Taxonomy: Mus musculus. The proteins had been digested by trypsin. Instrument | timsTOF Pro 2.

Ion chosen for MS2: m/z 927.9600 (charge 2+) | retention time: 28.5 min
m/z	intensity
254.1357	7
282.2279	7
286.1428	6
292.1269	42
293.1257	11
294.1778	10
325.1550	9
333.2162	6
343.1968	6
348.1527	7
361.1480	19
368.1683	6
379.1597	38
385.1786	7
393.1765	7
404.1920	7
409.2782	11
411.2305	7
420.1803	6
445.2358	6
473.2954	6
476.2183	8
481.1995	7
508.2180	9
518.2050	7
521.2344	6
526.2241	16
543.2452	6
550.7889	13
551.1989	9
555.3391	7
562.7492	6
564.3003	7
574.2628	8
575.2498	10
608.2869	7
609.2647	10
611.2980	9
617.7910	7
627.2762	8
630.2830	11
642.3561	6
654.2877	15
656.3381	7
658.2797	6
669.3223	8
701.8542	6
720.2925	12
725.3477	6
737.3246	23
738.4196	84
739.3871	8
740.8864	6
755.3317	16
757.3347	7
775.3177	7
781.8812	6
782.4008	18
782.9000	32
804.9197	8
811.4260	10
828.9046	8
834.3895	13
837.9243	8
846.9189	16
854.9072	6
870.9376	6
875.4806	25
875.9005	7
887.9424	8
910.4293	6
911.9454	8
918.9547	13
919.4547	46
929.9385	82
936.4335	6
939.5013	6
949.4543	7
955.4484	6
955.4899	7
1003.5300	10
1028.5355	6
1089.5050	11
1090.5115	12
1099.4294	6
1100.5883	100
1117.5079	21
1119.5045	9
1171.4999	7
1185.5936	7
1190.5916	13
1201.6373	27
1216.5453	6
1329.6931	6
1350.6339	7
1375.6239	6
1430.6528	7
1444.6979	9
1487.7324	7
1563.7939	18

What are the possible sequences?
YQSFQTPQHPSFLFK
Estimated confidence: secure, 99%
Could also be: none found

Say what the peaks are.
292.1269 is b2; 294.1778 is y2; 361.1480 is b3-H2O; 379.1597 is b3; 508.2180 is b4-H2O; 526.2241 is b4; 550.7889 is y9 2+; 654.2877 is b5; 656.3381 is y11-H2O 2+; 737.3246 is b6-H2O; 738.4196 is y6; 755.3317 is b6; 782.4008 is y13 2+; 782.9000 is y13 2+ iso1; 834.3895 is b7-H2O; 837.9243 is y14-NH3 2+; 854.9072 is b14 2+; 875.4806 is y7; 918.9547 is precursor-H2O 2+; 919.4547 is precursor-NH3 2+; 1003.5300 is y8; 1089.5050 is a9; 1090.5115 is a9 iso1; 1100.5883 is y9; 1117.5079 is b9; 1201.6373 is y10; 1329.6931 is y11; 1430.6528 is b12-H2O; 1563.7939 is y13

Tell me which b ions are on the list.
b2, b3, b4, b5, b6, b9 and b14.

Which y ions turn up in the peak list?
y2, y6, y7, y8, y9, y10, y11 and y13.

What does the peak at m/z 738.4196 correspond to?
The ion y6 gives the peak at m/z 738.4196; it corresponds to the last 6 residues (PSFLFK), charge 1+.